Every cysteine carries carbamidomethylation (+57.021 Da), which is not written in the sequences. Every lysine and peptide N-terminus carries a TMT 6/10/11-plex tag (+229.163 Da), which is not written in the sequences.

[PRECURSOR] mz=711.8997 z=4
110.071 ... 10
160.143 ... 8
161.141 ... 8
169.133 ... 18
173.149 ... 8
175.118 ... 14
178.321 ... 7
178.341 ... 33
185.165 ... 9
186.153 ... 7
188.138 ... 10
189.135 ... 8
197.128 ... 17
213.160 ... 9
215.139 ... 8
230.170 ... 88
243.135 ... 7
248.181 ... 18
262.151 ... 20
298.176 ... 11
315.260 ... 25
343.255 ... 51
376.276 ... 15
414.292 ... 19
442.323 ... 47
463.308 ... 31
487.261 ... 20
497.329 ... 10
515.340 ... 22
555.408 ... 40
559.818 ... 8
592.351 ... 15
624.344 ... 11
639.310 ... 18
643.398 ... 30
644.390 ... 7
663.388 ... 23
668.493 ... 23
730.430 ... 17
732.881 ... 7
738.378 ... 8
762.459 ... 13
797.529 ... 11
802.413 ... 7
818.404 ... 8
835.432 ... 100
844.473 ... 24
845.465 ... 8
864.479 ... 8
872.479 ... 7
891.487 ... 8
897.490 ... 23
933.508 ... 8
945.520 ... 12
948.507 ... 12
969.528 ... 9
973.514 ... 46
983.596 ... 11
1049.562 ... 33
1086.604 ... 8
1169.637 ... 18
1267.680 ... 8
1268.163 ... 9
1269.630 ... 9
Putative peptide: LVILEGELERSEERAEVAESK (secure, 99%)
Calculated mass: 2843.5646 Da
Mass error: +1.8 ppm
Explained intensity: 36%
Bond coverage: 13 of 20
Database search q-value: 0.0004
Peak assignments:
230.170,cleaved tag
315.260,a1
343.255,b1
376.276,y1
442.323,b2
463.308,y2
555.408,b3
559.818,y8^2
592.351,y3
624.344,y9^2
663.388,y4
668.493,b4
762.459,y5
797.529,b5
933.508,b14-NH3^2
983.596,b7
Likely also present: LATQSNEITIPVTFESR, charge 3, m/z 712.39; its peaks: y1 175.118, y2 262.151, b2 414.292, b3 515.340, y5 639.310, b4 643.398, b5 730.430, y6 738.378, y7 835.432, b6 844.473, b7 973.514, y9 1049.562, b8 1086.604

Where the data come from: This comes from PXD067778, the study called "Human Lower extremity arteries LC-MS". The sample was obtained from Homo sapiens. Experimental condition: material: lower extremity artery. Protease: trypsin. The spectra come from TripleTOF 5600, and fragmentation was by HCD.